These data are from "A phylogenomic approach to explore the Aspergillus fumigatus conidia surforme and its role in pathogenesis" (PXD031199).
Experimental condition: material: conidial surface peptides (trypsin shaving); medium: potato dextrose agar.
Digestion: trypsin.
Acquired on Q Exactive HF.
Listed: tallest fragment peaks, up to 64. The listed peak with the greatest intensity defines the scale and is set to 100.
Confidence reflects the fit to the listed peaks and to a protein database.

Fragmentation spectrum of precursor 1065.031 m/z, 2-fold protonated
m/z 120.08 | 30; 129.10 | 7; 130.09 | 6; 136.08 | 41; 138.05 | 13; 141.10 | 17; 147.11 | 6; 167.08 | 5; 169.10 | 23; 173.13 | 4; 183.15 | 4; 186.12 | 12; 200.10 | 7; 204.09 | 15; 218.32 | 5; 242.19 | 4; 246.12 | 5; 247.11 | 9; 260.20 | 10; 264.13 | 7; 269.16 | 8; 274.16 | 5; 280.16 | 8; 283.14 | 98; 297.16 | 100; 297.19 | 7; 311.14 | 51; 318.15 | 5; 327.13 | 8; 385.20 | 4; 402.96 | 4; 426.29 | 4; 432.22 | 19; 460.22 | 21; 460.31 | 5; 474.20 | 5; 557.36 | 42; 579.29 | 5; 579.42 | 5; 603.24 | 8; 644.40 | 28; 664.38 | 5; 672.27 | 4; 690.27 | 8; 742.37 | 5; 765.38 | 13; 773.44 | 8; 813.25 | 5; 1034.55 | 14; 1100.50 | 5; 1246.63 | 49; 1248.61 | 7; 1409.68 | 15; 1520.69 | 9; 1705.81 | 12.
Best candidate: FYIPAQYPDNFESPSLIK [99%]
Modified residues: none
Formula: C102H145N21O29
Calculated monoisotopic mass: 2128.0517 Da
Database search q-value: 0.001
Measured neutral mass: 2128.047 Da
Fragment annotation:
ion	m/z
internal PAQ	297.16
a2	283.14
b2	311.14
y11	1246.63
y5	557.36
imm Y	136.08
imm F	120.08
y6	644.40
internal PA	169.10
internal PAQY	460.22
internal PA-CO	141.10
y12	1409.68
y9	1034.55
y2	260.20
internal PDNFES	690.27
internal PDN	327.13
y7	773.44
internal PDNFE	603.24
internal AQ	200.10
y1-H2O	129.10
y1-NH3	130.09
y1	147.11
y4	460.31